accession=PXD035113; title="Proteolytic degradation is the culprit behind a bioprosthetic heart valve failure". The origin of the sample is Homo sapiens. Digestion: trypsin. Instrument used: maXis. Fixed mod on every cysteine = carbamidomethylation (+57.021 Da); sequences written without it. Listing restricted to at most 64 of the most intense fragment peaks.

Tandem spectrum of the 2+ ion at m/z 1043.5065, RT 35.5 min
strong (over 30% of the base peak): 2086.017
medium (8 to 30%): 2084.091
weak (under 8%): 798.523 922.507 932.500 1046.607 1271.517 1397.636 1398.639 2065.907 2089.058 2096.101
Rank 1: LMMSLLKDDVYCELAER, low
Matched peaks: {"y11": 1397.636, "b8": 932.500, "y11 iso1": 1398.639}